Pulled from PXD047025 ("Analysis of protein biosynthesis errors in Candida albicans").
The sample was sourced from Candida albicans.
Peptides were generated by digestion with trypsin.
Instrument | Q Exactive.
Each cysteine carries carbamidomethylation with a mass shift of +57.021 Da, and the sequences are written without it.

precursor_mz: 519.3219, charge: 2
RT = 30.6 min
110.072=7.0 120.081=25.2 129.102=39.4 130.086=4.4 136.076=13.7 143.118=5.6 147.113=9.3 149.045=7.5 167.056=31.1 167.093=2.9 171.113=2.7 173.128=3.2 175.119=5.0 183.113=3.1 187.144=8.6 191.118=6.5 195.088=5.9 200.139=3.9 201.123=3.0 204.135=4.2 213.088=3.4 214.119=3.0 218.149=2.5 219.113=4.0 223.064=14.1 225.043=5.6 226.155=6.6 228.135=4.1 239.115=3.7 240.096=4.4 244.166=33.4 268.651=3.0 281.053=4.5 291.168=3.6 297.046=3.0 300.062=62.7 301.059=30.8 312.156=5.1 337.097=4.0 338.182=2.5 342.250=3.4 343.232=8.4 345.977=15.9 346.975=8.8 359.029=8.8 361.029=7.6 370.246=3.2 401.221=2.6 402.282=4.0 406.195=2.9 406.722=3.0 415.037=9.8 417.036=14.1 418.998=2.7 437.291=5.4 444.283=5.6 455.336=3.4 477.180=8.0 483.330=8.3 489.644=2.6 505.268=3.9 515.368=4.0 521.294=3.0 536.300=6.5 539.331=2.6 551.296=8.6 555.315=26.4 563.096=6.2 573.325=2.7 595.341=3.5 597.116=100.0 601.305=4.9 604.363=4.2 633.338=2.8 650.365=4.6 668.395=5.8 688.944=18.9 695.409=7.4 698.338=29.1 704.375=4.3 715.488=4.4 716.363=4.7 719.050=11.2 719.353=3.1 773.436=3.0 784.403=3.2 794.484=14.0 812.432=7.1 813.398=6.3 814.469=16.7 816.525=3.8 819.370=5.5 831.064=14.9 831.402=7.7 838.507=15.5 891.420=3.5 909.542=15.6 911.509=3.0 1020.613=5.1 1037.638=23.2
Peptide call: KAGIIPDVPK - almost certain
Chemical formula: C48H84N12O13
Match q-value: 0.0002
From protein: Adenylate kinase (ADK1, Q5A4Q1)
Residues: 23-32
Observed mass: 1036.629 Da
Residues whose order the peaks leave open: G3-I4, P6-D7
Assigned peaks: 147.113 is y1, 244.166 is y2, 343.232 is y3, 555.315 is y5, 668.395 is y6, 838.507 is y8, 909.542 is y9, 200.139 is b2, 370.246 is b4, 483.330 is b5, 695.409 is b7, 794.484 is b8, 129.102 is y1-H2O, 130.086 is y1-NH3, 226.155 is y2-H2O, 183.113 is b2-NH3, 342.250 is a4, 455.336 is a5, 1037.638 is p